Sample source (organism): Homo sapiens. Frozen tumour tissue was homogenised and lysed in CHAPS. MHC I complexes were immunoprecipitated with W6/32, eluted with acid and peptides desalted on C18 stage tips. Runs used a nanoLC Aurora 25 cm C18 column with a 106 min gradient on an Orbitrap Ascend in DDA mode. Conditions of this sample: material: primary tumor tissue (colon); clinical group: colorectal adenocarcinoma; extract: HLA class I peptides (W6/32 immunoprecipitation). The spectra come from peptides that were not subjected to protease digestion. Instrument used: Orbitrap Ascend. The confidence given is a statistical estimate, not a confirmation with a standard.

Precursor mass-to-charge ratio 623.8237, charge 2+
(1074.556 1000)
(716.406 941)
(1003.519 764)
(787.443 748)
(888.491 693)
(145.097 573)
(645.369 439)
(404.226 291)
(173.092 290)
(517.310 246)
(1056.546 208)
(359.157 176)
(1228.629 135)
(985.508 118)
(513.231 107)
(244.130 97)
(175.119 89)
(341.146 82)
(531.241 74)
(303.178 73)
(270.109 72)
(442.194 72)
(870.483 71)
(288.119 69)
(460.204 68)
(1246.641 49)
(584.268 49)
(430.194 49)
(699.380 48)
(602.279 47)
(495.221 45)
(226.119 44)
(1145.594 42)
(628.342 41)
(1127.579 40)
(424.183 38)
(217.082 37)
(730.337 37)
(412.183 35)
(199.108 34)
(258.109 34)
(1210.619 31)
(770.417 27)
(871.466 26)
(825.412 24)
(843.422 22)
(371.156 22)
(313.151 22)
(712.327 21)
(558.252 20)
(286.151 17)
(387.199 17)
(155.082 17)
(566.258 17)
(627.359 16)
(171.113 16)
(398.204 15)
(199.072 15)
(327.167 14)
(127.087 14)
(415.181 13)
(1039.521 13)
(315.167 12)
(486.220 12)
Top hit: TAADTAAQITQR (99%)
Modified residues: none
Chemical formula: C50H87N17O20
Intensity explained: 94%
Observed mass: 1245.633 Da
Order not fixed by the main ion series: none
Peak labels: a2 145.097; b2-H2O 155.082; b2 173.092; y1 175.119; int DT-H2O 199.072; int DT 217.082; b3-H2O 226.119; b3 244.130; int AAD 258.109; int ADT-H2O 270.109; y2-NH3 286.151; int ADT 288.119; y2 303.178; b4-H2O 341.146; b4 359.157; y3-NH3 387.199; y3 404.226; b5-H2O 442.194; b5 460.204; b6-H2O 513.231; y4 517.310; b6 531.241; b7-H2O 584.268; b7 602.279; y5-H2O 627.359; y5-NH3 628.342; y5 645.369; y6-NH3 699.380; b8-H2O 712.327; y6 716.406; b8 730.337; y7-NH3 770.417; y7 787.443; b9-H2O 825.412; b9 843.422; y8-H2O 870.483; y8-NH3 871.466; y8 888.491; y9-H2O 985.508; y9 1003.519; y10-H2O 1056.546; y10 1074.556; y11-H2O 1127.579; y11 1145.594; parent 1246.641